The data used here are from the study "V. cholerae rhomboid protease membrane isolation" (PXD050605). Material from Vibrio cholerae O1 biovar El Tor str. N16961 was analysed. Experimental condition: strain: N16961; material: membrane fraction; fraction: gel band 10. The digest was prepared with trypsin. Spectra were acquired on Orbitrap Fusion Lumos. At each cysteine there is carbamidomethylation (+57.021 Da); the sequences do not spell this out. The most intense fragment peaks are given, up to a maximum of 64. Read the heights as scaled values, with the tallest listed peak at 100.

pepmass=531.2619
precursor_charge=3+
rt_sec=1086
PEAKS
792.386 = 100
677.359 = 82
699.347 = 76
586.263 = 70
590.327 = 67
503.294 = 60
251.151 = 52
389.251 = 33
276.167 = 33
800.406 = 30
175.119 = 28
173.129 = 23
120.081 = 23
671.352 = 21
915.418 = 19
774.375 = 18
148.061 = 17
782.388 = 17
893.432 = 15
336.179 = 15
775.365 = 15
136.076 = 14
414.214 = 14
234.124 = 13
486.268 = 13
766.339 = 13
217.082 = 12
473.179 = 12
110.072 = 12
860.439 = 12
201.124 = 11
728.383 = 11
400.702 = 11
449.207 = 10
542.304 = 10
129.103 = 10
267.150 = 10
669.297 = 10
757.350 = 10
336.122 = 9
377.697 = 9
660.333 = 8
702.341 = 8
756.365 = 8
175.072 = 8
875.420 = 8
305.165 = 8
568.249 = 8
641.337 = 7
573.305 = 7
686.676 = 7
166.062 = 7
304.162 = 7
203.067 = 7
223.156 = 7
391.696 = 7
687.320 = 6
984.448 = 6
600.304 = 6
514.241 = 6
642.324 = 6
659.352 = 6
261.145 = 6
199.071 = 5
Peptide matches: {"LHYGDLTDSSNLTR": "secure"}
Modifications: none
Chemical formula: C67H106N20O25
Intensity explained: 74%
Source protein: GDP-mannose 4,6-dehydratase (gmd, Q06952)
Residues whose order the peaks leave open: L1-H2, G4-D5
Assigned peaks: 792.386 -> y(7); 677.359 -> y(6); 699.347 -> b(6); 586.263 -> b(5); 590.327 -> y(5); 503.294 -> y(4); 251.151 -> b(2); 389.251 -> y(3); 276.167 -> y(2); 175.119 -> y(1); 671.352 -> a(6); 915.418 -> b(8); 774.375 -> y(7)-H2O; 782.388 -> b(7)-H2O; 893.432 -> y(8); 775.365 -> y(7)-NH3; 136.076 -> imm. Y; 414.214 -> b(3); 486.268 -> y(4)-NH3; 217.082 -> int(TD); 473.179 -> int(HYGD); 110.072 -> imm. H; 400.702 -> b(7)^2; 449.207 -> b(8)-H2O^2; 336.122 -> int(YGD); 660.333 -> y(6)-NH3; 175.072 -> int(SS); 875.420 -> y(8)-H2O; 568.249 -> b(5)-H2O; 573.305 -> y(5)-NH3; 203.067 -> int(DS); 223.156 -> a(2); 391.696 -> b(7)-H2O^2; 984.448 -> b(9)-H2O; 659.352 -> y(6)-H2O; 199.071 -> int(TD-H2O)